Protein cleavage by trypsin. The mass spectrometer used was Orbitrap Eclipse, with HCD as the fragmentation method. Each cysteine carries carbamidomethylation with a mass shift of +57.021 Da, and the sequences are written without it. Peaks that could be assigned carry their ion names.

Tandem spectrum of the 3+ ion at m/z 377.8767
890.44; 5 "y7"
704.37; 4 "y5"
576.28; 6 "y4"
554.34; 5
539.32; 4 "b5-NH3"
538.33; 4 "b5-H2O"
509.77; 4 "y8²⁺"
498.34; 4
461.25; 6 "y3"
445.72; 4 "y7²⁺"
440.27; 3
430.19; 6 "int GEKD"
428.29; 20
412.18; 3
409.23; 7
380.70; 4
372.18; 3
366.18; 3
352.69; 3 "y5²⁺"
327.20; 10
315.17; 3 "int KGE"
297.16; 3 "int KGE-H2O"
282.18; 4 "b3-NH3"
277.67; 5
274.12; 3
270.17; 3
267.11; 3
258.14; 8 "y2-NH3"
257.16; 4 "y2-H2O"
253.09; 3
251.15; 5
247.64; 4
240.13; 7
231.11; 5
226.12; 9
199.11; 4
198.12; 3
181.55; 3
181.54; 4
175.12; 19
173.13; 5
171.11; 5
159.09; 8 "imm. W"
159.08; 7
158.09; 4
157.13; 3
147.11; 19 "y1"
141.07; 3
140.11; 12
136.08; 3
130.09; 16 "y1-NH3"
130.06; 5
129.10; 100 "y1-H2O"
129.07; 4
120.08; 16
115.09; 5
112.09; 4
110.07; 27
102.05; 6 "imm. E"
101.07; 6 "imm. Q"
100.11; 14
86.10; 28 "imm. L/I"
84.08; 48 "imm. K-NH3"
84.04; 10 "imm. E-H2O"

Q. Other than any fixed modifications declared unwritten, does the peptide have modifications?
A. None to report.

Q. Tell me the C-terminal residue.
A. It is lysine (K).

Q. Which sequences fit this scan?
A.
  IKGEKDWQK [99%]

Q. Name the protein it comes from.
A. DNA topoisomerase 1 (TOP1, P11387, Homo sapiens), residues 435 to 443.

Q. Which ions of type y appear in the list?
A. y1, y3, y4, y5, y7 and y8.